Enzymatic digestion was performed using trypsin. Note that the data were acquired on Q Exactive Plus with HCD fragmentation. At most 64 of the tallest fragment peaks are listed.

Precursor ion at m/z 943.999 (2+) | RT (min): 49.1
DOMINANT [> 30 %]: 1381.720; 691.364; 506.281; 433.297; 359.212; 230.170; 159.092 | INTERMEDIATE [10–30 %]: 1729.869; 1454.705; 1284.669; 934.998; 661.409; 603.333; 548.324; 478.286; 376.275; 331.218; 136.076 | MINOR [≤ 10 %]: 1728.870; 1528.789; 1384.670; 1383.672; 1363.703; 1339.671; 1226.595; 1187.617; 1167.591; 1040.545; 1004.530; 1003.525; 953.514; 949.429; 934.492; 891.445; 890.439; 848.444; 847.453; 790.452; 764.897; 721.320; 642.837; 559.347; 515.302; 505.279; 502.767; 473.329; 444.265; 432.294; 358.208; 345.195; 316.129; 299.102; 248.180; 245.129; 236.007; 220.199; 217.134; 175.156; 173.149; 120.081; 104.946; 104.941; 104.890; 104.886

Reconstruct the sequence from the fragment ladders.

In neutral form, the 2+ precursor at m/z 943.999 has a mass of 1885.983 Da.

y series (read from the C-terminus; start 19.018, water plus a proton):
y1 376.275: +357.257 = K(+229.16)
y2 433.297: +57.022 = G
y3 548.324: +115.027 = D
y4 661.409: +113.085 = L/I
y5 790.452: +129.043 = E
y6 953.514: +163.062 = Y
y7 1040.545: +87.031 = S
y8 1187.617: +147.072 = F
y9 1284.669: +97.052 = P
y10 1381.720: +97.051 = P
y11 1528.789: +147.069 = F
Intact peptide (MH+) less the final y ion: 358.20 = E with the terminal +229.16

The b series is read from the N-terminus and starts from a proton (1.007):
b1 359.212: +358.205 = E with the terminal +229.16
b2 506.281: +147.069 = F
b3 603.333: +97.052 = P
b5 847.453: +244.120 = maybe F + P, or L/I + M; order not shown
b6 934.492: +87.039 = S
b8 1226.595: +292.103 = maybe E + Y; order not shown
b9 1339.671: +113.076 = L/I
b10 1454.705: +115.034 = D
MH+ minus water minus the last b ion: 414.28 = maybe G + K(+229.16); order not shown

It matches [TMT6plex]-EFPPFSYEIDGK[TMT6plex], which is 1885.987 Da by calculation. The steps do not tell L from I, so the letters chosen there are not shown by the ladders.

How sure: firm
Ions assigned: 433.297 y2, 506.281 b2, 359.212 b1, 691.364 y10++, 1381.720 y10, 230.170 cleaved tag, 478.286 a2, 1454.705 b10, 1284.669 y9, 376.275 y1, 548.324 y3, 331.218 a1, 603.333 b3, 661.409 y4, 136.076 Imm-Y, 934.998 p-H2O++, 1528.789 y11, 790.452 y5, 1040.545 y7, 953.514 y6, 1226.595 b8, 764.897 y11++, 934.492 b6, 847.453 b5, 217.134 int. FP-CO, 1339.671 b9, 120.081 Imm-F, 642.837 y9++, 1363.703 y10-H2O, 721.320 int. PPFSYE, 1187.617 y8, 245.129 int. FP